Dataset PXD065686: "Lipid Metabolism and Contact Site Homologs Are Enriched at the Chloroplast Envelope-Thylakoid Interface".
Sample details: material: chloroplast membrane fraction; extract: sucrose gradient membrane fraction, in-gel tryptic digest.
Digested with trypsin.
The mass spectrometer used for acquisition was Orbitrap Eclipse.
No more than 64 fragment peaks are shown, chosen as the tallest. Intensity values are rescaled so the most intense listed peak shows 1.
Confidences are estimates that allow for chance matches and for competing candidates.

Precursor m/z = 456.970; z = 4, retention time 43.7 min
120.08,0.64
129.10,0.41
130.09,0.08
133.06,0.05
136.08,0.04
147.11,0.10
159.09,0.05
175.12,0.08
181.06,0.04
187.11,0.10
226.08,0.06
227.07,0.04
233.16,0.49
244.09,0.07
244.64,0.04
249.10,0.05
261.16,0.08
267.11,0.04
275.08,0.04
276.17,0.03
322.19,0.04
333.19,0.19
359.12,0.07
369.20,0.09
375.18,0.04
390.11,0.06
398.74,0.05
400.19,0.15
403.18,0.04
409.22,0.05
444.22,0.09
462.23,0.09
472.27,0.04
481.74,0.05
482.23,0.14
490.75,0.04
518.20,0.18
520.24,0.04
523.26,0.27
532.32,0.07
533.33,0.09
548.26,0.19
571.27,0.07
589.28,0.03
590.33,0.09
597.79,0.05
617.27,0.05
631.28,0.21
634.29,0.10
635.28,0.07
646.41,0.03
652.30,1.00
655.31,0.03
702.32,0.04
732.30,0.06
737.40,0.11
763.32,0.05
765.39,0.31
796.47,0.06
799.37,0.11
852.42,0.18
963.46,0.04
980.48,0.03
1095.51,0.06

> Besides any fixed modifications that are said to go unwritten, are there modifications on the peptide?
Yes. Modification entry: carbamidomethylation on C5.

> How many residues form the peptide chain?
The peptide has 15 residues.

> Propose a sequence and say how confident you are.
- IKGGC[Carbamidomethyl]DVDQDFKEWK (confidence 99%)

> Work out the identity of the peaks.
120.08 = F immonium, 129.10 = y1-H2O+, 130.09 = y1-NH3+, 147.11 = y1+, 159.09 = W immonium, 275.08 = int. GGC[Carbamidomethyl], 333.19 = y2+, 359.12 = int. DQD, 369.20 = y5++, 390.11 = int. GGC[Carbamidomethyl]D, 403.18 = int. KGGC[Carbamidomethyl], 444.22 = y3-H2O+, 462.23 = y3+, 481.74 = y7-H2O++, 482.23 = y7-NH3++, 490.75 = y7++, 520.24 = int. DFKE, 548.26 = y8++, 571.27 = y14+++, 589.28 = y9-NH3++, 590.33 = y4+, 597.79 = y9++, 631.28 = b6+, 655.31 = y10++, 737.40 = y5+, 852.42 = y6+, 963.46 = y7-NH3+, 980.48 = y7+, 1095.51 = y8+
Likely co-fragmented peptide: FLENSFR (2+, m/z 456.73): 175.12 = y1+, 261.16 = b2+, 322.19 = y2+, 409.22 = y3+, 523.26 = y4+, 652.30 = y5+, 765.39 = y6+